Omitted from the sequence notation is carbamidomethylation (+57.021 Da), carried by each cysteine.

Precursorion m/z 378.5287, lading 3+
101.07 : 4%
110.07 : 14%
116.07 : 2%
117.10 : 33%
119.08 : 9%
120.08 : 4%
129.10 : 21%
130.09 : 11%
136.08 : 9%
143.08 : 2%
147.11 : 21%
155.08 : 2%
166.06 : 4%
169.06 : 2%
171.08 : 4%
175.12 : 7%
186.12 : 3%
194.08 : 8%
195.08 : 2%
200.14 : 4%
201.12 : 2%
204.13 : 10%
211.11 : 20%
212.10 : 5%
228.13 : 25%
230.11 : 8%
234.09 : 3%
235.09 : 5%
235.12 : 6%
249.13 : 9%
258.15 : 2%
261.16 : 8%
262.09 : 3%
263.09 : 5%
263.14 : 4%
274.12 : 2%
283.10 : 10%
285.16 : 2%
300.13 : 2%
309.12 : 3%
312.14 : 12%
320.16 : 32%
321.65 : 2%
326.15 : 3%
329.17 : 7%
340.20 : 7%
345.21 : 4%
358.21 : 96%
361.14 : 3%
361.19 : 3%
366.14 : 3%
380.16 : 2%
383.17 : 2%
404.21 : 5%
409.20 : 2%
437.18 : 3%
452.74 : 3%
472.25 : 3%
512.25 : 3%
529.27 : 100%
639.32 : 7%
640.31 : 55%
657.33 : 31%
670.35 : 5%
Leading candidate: TQPHHSTPTK
Certainty: fairly confident, 90%
Mods: none | Formula: C48H76N16O16 | Calculated mass: 1132.5625 Da | Precursor mass error: +1.5 ppm | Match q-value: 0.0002 | Species: Homo sapiens | Neutral mass: 1132.564 Da
Identified fragments:
101.07 : 4% "immonium Q"
110.07 : 14% "immonium H"
116.07 : 2% "y2-17^2+"
117.10 : 33% "?"
119.08 : 9% "?"
120.08 : 4% "?"
129.10 : 21% "y1-18"
130.09 : 11% "y1-17"
136.08 : 9% "?"
143.08 : 2% "?"
147.11 : 21% "y1"
155.08 : 2% "?"
166.06 : 4% "?"
169.06 : 2% "?"
171.08 : 4% "?"
175.12 : 7% "?"
186.12 : 3% "?"
194.08 : 8% "?"
195.08 : 2% "?"
200.14 : 4% "?"
201.12 : 2% "?"
204.13 : 10% "?"
211.11 : 20% "?"
212.10 : 5% "b2-18"
228.13 : 25% "?"
230.11 : 8% "b2"
234.09 : 3% "?"
235.09 : 5% "?"
235.12 : 6% "?"
249.13 : 9% "?"
258.15 : 2% "y5-18^2+"
261.16 : 8% "?"
262.09 : 3% "?"
263.09 : 5% "?"
263.14 : 4% "?"
274.12 : 2% "?"
283.10 : 10% "?"
285.16 : 2% "?"
300.13 : 2% "?"
309.12 : 3% "?"
312.14 : 12% "?"
320.16 : 32% "?"
321.65 : 2% "?"
326.15 : 3% "?"
329.17 : 7% "?"
340.20 : 7% "?"
345.21 : 4% "y3"
358.21 : 96% "?"
361.14 : 3% "?"
361.19 : 3% "?"
366.14 : 3% "?"
380.16 : 2% "?"
383.17 : 2% "?"
404.21 : 5% "y7^2+"
409.20 : 2% "?"
437.18 : 3% "?"
452.74 : 3% "y8^2+"
472.25 : 3% "?"
512.25 : 3% "?"
529.27 : 100% "?"
639.32 : 7% "?"
640.31 : 55% "?"
657.33 : 31% "?"
670.35 : 5% "y6"
Probable co-eluting peptide: VQGNPGGK [z=2] - 204.13 [y2] | 228.13 [b2] | 261.16 [y3] | 285.16 [b3] | 358.21 [y4] | 472.25 [y5] | 529.27 [y6] | 657.33 [y7]

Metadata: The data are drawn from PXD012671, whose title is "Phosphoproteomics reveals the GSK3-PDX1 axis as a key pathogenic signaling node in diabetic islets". Species in the dataset: Homo sapiens and Mus musculus. Sample conditions: material: pancreatic islets. Digest: trypsin. Instrument: Q Exactive, HCD.